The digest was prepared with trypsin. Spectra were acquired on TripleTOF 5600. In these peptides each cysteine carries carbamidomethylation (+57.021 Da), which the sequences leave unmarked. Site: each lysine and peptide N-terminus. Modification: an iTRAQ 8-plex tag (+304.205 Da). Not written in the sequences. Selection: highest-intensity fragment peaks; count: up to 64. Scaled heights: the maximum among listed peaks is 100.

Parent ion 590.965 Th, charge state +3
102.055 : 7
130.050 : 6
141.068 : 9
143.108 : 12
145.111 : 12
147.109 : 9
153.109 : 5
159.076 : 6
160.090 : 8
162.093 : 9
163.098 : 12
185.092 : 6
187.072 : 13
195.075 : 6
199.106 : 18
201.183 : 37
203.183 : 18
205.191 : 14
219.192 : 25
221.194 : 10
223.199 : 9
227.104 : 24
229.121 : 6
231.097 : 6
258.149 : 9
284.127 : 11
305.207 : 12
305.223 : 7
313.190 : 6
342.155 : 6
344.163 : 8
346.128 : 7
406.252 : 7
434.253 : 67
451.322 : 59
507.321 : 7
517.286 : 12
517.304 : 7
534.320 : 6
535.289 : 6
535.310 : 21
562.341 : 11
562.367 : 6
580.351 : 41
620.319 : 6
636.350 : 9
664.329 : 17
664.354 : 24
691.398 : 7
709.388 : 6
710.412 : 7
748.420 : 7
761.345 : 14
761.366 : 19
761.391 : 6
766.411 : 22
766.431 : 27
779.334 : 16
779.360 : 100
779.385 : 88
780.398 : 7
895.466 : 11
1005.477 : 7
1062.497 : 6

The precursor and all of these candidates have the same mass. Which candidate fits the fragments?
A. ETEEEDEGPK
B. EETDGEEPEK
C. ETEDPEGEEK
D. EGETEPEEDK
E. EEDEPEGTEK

C, namely ETEDPEGEEK.

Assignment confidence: 99%
Explained peaks: imm. E at 102.055 | int. EG at 187.072 | int. PE at 227.104 | int. TE at 231.097 | int. PEG at 284.127 | int. TED at 346.128 | b1 at 434.253 | y1 at 451.322 | a2 at 507.321 | b2-18 at 517.286 | b2 at 535.310 | y2-18 at 562.341 | y2 at 580.351 | a3 at 636.350 | b3 at 664.354 | y3-18 at 691.398 | y4-18 at 748.420 | b4-18 at 761.366 | y4 at 766.431 | b4 at 779.385 | y5 at 895.466 | b6 at 1005.477 | b7 at 1062.497